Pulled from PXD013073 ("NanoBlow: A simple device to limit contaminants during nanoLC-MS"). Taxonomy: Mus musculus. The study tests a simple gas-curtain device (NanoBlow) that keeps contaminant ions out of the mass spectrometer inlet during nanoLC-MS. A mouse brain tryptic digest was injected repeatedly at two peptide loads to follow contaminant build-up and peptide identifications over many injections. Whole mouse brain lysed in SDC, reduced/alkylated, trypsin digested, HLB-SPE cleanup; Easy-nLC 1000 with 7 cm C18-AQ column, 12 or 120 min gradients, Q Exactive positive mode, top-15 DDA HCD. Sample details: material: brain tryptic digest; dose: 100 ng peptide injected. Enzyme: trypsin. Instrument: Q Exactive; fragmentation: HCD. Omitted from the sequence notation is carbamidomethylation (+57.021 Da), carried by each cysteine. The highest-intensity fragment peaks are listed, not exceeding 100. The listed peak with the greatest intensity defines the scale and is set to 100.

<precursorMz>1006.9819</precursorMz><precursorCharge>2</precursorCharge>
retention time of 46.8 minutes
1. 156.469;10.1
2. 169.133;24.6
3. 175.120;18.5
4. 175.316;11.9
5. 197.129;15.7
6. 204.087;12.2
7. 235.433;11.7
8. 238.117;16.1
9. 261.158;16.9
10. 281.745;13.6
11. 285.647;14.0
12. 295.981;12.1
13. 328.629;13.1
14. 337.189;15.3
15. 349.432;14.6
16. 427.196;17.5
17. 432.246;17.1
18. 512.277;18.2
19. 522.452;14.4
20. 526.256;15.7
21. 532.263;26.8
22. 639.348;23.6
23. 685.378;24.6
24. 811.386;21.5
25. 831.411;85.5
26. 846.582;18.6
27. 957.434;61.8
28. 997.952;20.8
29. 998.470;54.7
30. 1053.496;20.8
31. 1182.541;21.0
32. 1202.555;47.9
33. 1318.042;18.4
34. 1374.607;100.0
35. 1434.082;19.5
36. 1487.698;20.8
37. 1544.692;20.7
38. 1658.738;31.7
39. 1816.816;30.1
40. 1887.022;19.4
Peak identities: 175.120 (y1), 532.263 (y4), 831.411 (y7), 1202.555 (y11), 1374.607 (y13), 1487.698 (y14), 1544.692 (y15), 1658.738 (y17), 1816.816 (y19), 957.434 (y20++), 197.129 (b2), 526.256 (b7), 639.348 (b8), 811.386 (b10), 1053.496 (b13), 1182.541 (b14), 337.189 (b4-H2O), 169.133 (a2), 997.952 (parent-H2O++), 998.470 (parent-NH3++), 427.196 (int PSAGGG)
Shortlist:
  VPSAGGGIGDGGQEPTTGNWR: high, 99%
Mods: none
Chemical formula: C84H129N27O31
Calculated mass: 2011.9348 Da
Explained intensity: 70%
Cleavages seen: 11 of 20
Residues whose order the peaks leave open: S3-A4, G9-D10, G11-Q13, P15-T17, G18-W20